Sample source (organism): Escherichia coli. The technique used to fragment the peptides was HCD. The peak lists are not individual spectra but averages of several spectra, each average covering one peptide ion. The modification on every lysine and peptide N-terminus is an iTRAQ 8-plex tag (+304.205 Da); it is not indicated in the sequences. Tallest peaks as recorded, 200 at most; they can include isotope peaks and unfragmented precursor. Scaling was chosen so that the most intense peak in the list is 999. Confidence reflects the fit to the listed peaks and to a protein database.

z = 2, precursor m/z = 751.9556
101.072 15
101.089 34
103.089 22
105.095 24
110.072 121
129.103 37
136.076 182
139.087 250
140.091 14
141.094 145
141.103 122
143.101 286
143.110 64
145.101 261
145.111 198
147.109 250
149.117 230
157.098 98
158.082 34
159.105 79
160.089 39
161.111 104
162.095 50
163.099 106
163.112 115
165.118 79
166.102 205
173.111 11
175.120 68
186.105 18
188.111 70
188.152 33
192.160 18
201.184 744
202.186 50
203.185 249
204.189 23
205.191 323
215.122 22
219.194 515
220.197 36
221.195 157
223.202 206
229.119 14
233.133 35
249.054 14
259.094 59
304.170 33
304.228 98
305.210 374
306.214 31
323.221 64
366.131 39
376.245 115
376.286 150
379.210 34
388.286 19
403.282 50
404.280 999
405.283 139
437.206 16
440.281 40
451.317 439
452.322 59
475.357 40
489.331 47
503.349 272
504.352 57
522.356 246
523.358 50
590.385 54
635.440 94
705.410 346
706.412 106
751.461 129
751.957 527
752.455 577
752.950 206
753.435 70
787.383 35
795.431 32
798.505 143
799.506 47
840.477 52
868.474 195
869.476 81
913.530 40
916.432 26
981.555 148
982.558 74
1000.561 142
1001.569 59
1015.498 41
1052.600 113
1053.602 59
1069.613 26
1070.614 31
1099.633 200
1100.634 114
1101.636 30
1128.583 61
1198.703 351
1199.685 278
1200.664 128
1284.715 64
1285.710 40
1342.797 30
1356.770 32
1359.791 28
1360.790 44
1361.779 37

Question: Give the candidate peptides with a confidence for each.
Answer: VVSDYLAK
P(correct): 0.99

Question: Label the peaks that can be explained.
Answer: 136.076 imm. Y | 305.210 cleaved tag | 306.214 cleaved tag isotope | 366.131 internal-SDY | 376.286 a1 | 404.280 b1 | 405.283 b1 isotope | 451.317 y1 | 452.322 y1 isotope | 475.357 a2 | 503.349 b2 | 504.352 y2-H2O | 522.356 y2 | 523.358 y2 isotope | 590.385 b3 | 635.440 y3 | 705.410 b4 | 706.412 b4 isotope | 751.957 precursor++ | 752.455 precursor++ isotope | 752.950 precursor++ 2nd isotope | 798.505 y4 | 799.506 y4 isotope | 840.477 a5 | 868.474 b5 | 869.476 b5 isotope | 913.530 y5 | 981.555 b6 | 982.558 b6 isotope | 1000.561 y6 | 1001.569 y6 isotope | 1052.600 b7 | 1053.602 b7 isotope | 1099.633 y7 | 1100.634 y7 isotope | 1101.636 y7 2nd isotope

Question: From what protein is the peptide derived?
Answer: Aconitate hydratase A (acnA, P25516), residues 475 to 482.